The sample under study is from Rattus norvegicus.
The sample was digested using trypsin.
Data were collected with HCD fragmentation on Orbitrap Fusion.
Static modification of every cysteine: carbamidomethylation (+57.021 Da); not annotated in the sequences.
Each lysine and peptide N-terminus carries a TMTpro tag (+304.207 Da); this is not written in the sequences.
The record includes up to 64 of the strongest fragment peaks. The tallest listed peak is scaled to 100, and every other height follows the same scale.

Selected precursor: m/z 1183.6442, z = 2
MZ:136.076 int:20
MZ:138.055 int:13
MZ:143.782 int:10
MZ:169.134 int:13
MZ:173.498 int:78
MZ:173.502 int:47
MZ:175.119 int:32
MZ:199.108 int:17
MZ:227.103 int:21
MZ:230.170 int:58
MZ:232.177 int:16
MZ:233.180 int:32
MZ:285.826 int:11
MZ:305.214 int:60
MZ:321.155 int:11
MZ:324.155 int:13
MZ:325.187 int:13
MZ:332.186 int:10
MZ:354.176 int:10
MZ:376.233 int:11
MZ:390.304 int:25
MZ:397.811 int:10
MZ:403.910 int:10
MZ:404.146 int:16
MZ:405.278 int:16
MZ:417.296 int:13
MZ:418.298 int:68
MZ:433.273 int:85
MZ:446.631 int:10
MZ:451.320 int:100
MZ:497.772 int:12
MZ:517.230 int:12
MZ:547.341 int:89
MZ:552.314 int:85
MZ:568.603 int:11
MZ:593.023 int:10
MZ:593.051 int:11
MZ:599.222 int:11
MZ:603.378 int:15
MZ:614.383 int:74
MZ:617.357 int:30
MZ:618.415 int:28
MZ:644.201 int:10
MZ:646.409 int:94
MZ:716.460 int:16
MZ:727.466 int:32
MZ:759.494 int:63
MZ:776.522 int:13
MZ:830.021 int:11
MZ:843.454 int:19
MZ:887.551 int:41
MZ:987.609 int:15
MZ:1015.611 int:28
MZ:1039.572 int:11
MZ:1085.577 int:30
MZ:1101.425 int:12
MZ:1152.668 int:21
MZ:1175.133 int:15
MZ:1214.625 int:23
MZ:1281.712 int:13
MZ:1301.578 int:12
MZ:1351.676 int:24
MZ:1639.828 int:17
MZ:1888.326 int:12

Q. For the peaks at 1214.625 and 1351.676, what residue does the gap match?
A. The two peaks differ by 137.051; this matches histidine (H), residue mass 137.059.

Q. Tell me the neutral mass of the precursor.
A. In daltons, 2365.274, from (m/z − 1.00728) × 2.

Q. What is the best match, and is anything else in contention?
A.
  IEVLQQHENEDIYK | 0.99

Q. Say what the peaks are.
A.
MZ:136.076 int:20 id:immonium Y
MZ:138.055 int:13 id:unknown
MZ:143.782 int:10 id:unknown
MZ:169.134 int:13 id:unknown
MZ:173.498 int:78 id:unknown
MZ:173.502 int:47 id:unknown
MZ:175.119 int:32 id:unknown
MZ:199.108 int:17 id:unknown
MZ:227.103 int:21 id:unknown
MZ:230.170 int:58 id:unknown
MZ:232.177 int:16 id:unknown
MZ:233.180 int:32 id:unknown
MZ:285.826 int:11 id:unknown
MZ:305.214 int:60 id:intact tag
MZ:321.155 int:11 id:unknown
MZ:324.155 int:13 id:unknown
MZ:325.187 int:13 id:unknown
MZ:332.186 int:10 id:unknown
MZ:354.176 int:10 id:unknown
MZ:376.233 int:11 id:unknown
MZ:390.304 int:25 id:a(1)
MZ:397.811 int:10 id:unknown
MZ:403.910 int:10 id:unknown
MZ:404.146 int:16 id:unknown
MZ:405.278 int:16 id:unknown
MZ:417.296 int:13 id:unknown
MZ:418.298 int:68 id:b(1)
MZ:433.273 int:85 id:unknown
MZ:446.631 int:10 id:unknown
MZ:451.320 int:100 id:y(1)
MZ:497.772 int:12 id:unknown
MZ:517.230 int:12 id:unknown
MZ:547.341 int:89 id:b(2)
MZ:552.314 int:85 id:unknown
MZ:568.603 int:11 id:unknown
MZ:593.023 int:10 id:unknown
MZ:593.051 int:11 id:unknown
MZ:599.222 int:11 id:unknown
MZ:603.378 int:15 id:unknown
MZ:614.383 int:74 id:y(2)
MZ:617.357 int:30 id:unknown
MZ:618.415 int:28 id:a(3)
MZ:644.201 int:10 id:unknown
MZ:646.409 int:94 id:b(3)
MZ:716.460 int:16 id:unknown
MZ:727.466 int:32 id:y(3)
MZ:759.494 int:63 id:b(4)
MZ:776.522 int:13 id:unknown
MZ:830.021 int:11 id:unknown
MZ:843.454 int:19 id:unknown
MZ:887.551 int:41 id:b(5)
MZ:987.609 int:15 id:a(6)
MZ:1015.611 int:28 id:b(6)
MZ:1039.572 int:11 id:unknown
MZ:1085.577 int:30 id:y(6)
MZ:1101.425 int:12 id:unknown
MZ:1152.668 int:21 id:b(7)
MZ:1175.133 int:15 id:precursor-NH3²⁺
MZ:1214.625 int:23 id:y(7)
MZ:1281.712 int:13 id:b(8)
MZ:1301.578 int:12 id:unknown
MZ:1351.676 int:24 id:y(8)
MZ:1639.828 int:17 id:b(11)
MZ:1888.326 int:12 id:unknown

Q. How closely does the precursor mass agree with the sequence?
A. Referenced to the computed m/z of 1183.6460, the error is -1.5 ppm.